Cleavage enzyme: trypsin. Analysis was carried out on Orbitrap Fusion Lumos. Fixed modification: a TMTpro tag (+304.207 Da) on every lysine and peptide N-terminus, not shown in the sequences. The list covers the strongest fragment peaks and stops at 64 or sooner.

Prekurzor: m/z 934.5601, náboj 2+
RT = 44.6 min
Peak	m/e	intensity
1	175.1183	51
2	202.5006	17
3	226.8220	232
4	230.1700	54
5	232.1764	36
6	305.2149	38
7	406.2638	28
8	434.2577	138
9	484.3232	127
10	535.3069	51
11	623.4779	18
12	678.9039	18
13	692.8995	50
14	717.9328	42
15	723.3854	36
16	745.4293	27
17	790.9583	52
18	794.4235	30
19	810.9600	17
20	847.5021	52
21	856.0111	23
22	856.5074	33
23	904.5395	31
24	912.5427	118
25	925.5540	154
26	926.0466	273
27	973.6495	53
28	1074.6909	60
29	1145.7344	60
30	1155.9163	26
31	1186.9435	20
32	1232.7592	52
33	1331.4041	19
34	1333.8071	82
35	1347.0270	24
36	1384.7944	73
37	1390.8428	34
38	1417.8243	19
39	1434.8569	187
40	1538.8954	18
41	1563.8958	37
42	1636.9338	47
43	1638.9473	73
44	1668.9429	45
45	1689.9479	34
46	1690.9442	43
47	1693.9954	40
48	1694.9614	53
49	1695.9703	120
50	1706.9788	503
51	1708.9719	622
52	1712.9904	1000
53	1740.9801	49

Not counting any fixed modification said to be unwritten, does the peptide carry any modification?
No.

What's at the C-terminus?
Arginine, R.

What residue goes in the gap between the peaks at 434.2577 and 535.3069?
The gap equals 101.0492 and corresponds to threonine (T), which has a residue mass of 101.0477.

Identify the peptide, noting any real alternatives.
1. ETTSATGKPVLR 99%

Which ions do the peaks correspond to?
175.1183: y1
305.2149: whole tag
406.2638: a1
434.2577: b1
484.3232: y4
535.3069: b2
692.8995: b8++
717.9328: y11++
723.3854: b4
790.9583: b10++
794.4235: b5
847.5021: b11++
925.5540: parent-H2O++
926.0466: parent-NH3++
973.6495: y6
1074.6909: y7
1145.7344: y8
1232.7592: y9
1333.8071: y10
1384.7944: b8
1417.8243: y11-NH3
1434.8569: y11
1563.8958: b10-NH3
1693.9954: b11

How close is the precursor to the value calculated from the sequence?
theoretical_mz=934.5585; error=+1.7 ppm.